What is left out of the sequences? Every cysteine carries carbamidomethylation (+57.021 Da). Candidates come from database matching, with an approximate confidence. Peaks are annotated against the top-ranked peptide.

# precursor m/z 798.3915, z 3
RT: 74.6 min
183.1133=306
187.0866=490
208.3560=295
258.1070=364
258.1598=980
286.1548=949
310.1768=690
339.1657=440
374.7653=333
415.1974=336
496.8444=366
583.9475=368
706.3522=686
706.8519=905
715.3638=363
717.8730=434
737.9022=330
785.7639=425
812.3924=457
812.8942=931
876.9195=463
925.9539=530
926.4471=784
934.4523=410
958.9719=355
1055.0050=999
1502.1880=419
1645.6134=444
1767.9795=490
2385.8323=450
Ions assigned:
* 258.1598 = a2
* 286.1548 = b2
* 310.1768 = y2
* 415.1974 = b3
* 706.3522 = y12++
* 706.8519 = y12++ iso1
* 812.3924 = y14++
* 925.9539 = y16++
* 926.4471 = y8
Peptide call: VWEQVQPDLRTDGQCVATYK
Assignment confidence: 90%
Modified residues: only the fixed ones
Precursor mass error: +1.9 ppm
Bonds covered: 7 of 19

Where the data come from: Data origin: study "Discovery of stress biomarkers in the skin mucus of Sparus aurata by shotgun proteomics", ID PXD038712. Derived from Sparus aurata. Conditions of this sample: material: skin mucus; treatment: hypoxia. Proteolysis was carried out with trypsin. The data come from Q Exactive.